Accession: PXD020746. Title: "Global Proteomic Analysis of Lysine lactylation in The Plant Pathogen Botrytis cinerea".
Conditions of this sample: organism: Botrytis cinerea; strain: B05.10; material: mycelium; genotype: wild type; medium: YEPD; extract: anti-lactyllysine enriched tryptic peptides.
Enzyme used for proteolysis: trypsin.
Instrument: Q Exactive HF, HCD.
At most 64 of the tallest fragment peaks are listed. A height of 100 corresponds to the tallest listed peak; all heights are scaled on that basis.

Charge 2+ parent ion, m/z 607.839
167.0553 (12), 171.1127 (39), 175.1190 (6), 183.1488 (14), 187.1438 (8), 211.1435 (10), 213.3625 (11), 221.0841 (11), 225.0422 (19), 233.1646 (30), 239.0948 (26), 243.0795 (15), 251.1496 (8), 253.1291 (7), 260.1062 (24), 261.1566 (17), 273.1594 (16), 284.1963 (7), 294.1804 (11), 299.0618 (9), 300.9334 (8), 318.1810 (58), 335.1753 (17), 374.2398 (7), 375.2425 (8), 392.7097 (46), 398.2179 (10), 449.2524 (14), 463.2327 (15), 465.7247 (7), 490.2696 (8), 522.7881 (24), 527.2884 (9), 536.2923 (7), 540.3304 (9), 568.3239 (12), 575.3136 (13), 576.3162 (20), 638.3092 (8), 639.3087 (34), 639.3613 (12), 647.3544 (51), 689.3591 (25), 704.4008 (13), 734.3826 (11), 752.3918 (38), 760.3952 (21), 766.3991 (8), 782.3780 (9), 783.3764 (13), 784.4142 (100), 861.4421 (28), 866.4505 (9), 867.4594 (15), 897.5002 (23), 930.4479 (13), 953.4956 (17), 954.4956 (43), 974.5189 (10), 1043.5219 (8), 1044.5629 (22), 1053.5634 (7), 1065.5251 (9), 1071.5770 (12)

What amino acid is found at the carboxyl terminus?
Lysine, symbol K.

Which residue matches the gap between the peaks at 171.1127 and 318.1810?
gap=147.0683; residue=phenylalanine (F); residue mass=147.0684

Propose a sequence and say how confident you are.
GIFIHAIQGMK
Conf.: 99%

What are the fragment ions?
335.1753 → y3
463.2327 → y4
576.3162 → y5
647.3544 → y6
784.4142 → y7
392.7097 → y7^2
897.5002 → y8
449.2524 → y8^2
1044.5629 → y9
522.7881 → y9^2
171.1127 → b2
318.1810 → b3
568.3239 → b5
639.3613 → b6
540.3304 → a5
398.2179 → FIH internal